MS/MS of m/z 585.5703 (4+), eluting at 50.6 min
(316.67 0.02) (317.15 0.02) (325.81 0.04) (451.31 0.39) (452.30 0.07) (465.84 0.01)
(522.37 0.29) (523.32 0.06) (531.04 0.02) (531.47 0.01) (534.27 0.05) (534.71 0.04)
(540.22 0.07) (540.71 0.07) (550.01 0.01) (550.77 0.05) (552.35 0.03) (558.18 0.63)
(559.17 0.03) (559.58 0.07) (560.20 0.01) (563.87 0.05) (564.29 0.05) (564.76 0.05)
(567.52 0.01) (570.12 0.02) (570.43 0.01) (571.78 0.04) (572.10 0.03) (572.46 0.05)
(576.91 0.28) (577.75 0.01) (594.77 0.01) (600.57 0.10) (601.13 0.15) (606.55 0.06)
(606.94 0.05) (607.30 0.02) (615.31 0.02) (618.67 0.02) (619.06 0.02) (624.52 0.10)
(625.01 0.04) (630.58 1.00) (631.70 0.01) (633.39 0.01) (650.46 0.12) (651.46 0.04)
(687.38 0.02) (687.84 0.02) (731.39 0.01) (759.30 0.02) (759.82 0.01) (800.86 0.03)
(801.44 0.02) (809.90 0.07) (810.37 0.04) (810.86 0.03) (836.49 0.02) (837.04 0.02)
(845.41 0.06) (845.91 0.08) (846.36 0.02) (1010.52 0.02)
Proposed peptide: [TMTpro]-TMGHAGAIVSGSSGTAQAK[TMTpro] - 99%
Mods: a TMTpro tag on the N-terminus and a TMTpro tag on K19
Chemical formula: C86[13C]14H169N25[15N]4O32S
Mass error: -1.7 ppm
Backbone bonds with an ion: 6 of 18
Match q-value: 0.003
Taxon: Streptomyces formicae
Precursor neutral mass: 2338.252 Da
Order not fixed by the main ion series: T1-V9, G11-T15
Interpreted peaks: {"y(1)": 451.31, "y(1) iso1": 452.30, "y(2)": 522.37, "y(2) iso1": 523.32, "b(9)++": 571.78, "y(16)-H2O+++": 576.91, "b(10)++": 615.31, "y(3)": 650.46, "y(3) iso1": 651.46, "b(15)++": 809.90, "b(16)++": 845.91}

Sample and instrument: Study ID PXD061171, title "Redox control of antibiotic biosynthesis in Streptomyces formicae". The sample derives from Streptomyces formicae. Experimental condition: material: whole-cell biomass; medium: SFM agar; time: 5 days growth. Protease used: trypsin. The measurements used Orbitrap Eclipse as the mass spectrometer and CID for fragmentation. Low-resolution MS/MS; allow 0.5 m/z on fragment masses.